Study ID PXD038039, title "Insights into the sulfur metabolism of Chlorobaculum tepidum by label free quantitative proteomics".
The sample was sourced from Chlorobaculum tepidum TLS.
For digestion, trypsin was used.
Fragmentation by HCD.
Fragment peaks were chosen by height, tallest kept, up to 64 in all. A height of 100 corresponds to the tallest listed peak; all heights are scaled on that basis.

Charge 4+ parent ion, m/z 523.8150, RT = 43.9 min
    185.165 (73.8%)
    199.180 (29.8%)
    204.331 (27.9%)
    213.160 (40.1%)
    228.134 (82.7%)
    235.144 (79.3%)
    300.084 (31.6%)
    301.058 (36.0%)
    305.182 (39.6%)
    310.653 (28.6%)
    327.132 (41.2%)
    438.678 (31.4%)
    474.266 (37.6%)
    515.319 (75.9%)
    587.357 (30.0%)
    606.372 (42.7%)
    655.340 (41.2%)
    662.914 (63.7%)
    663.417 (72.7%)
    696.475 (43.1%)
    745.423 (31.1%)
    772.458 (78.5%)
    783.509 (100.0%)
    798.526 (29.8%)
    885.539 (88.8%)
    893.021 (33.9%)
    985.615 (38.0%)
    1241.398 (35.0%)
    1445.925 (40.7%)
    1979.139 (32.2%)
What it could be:
- LKPNDSILVQVIKEPIGTK	strong, 90%
Formula: C95H166N24O28
Calculated mass: 2091.2303 Da
Error: +0.3 ppm
Backbone bonds with an ion: 8 of 18
From protein: Ribonuclease G (cafA, Q8KAA6)
Residues: 154-172
Observed mass: 2091.231 Da
Order not fixed by the main ion series: K2-S6, V9-V11, K13-E14, P15-I16, G17-K19
Fragment ions: y8 = 885.539 | y7 = 772.458 | y5 = 515.319 | y12 2+ 13C = 663.417 | y12 2+ = 662.914 | y11 2+ = 606.372 | internal PND = 327.132 | b6 = 655.340 | y3 = 305.182 | y18 = 1979.139